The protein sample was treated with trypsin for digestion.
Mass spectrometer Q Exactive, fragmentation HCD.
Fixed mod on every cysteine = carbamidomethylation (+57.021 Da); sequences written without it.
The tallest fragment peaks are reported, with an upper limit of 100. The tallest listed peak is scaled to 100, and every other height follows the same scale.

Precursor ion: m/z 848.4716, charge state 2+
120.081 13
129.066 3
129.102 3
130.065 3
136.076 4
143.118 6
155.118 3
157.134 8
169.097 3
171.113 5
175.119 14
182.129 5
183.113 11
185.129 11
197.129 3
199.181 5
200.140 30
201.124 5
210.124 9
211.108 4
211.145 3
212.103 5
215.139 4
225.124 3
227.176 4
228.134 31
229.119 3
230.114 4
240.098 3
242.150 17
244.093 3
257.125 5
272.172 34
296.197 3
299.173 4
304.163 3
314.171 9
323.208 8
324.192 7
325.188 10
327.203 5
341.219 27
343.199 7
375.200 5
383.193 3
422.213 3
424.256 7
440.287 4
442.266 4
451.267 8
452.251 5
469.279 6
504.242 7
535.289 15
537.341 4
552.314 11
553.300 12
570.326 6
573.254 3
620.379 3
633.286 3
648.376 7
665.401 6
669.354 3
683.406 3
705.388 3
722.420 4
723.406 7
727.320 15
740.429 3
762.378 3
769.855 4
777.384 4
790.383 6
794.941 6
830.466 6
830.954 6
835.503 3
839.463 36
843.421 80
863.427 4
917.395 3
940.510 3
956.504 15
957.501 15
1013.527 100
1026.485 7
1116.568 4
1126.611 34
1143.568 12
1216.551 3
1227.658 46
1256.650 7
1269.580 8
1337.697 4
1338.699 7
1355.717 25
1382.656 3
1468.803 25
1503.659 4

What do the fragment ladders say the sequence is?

The precursor has m/z 848.4716 and charge 2+, which gives a neutral mass of 1694.929 Da.

y ladder (C-terminus first), start = water + proton (19.018):
y1 175.119: +156.101 = R
y2 304.163: +129.044 = E
y3 375.200: +71.037 = A
y4 504.242: +129.042 = E
y5 633.286: +129.044 = E
y7 843.421: +210.135 = perhaps L/I + P (order unknown)
y8 956.504: +113.083 = L/I
y9 1013.527: +57.023 = G
y10 1126.611: +113.084 = L/I
y11 1227.658: +101.047 = T
y12 1355.717: +128.059 = Q
y13 1468.803: +113.086 = L/I
Whole peptide (MH+) minus the last y ion: 227.13 = perhaps A + R, or L/I + N, or Q + V (order unknown)

b fragments, read from the N-terminus, starting with one proton (1.007):
b2 228.134: +227.127 = perhaps A + R, or L/I + N, or Q + V (order unknown)
b3 341.219: +113.085 = L/I
b4 469.279: +128.060 = Q
b5 570.326: +101.047 = T
b6 683.406: +113.080 = L/I
b7 740.429: +57.023 = G

These steps get as far as [227.127]LQTLGL[210.135]EEAER, leaving the gaps open. I and L are not distinguished.

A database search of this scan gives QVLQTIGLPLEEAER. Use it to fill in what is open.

QV weighs 227.127, for the gap of 227.127.
PL weighs 210.137, for the gap of 210.135.
Its calculated mass is 1694.920 Da, and the precursor gives 1694.929.

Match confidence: 99%
Peak identities: 143.12 = internal IG-CO, 171.11 = internal IG, 175.12 = y1+, 197.13 = internal TI-H2O, 200.14 = a2+, 210.12 = b2-H2O+, 211.11 = b2-NH3+, 211.15 = internal LP, 212.10 = internal QT-H2O, 215.14 = internal TI, 228.13 = b2+, 230.11 = internal QT, 242.15 = internal LQ, 304.16 = y2+, 323.21 = b3-H2O+, 324.19 = b3-NH3+, 325.19 = internal LQT-H2O, 341.22 = b3+, 343.20 = internal LQT, 375.20 = y3+, 422.21 = y7++, 442.27 = internal VLQT, 451.27 = b4-H2O+, 452.25 = b4-NH3+, 469.28 = b4+, 504.24 = y4+, 552.31 = b5-H2O+, 553.30 = b5-NH3+, 570.33 = b5+, 633.29 = y5+, 665.40 = b6-H2O+, 669.35 = y12-H2O++, 683.41 = b6+, 722.42 = b7-H2O+, 723.41 = b7-NH3+, 740.43 = b7+, 835.50 = b8-H2O+, 839.46 = p-H2O++, 843.42 = y7+, 956.50 = y8+, 957.50 = y8+ M+1, 1013.53 = y9+, 1126.61 = y10+, 1227.66 = y11+, 1337.70 = y12-H2O+, 1338.70 = y12-NH3+, 1355.72 = y12+, 1468.80 = y13+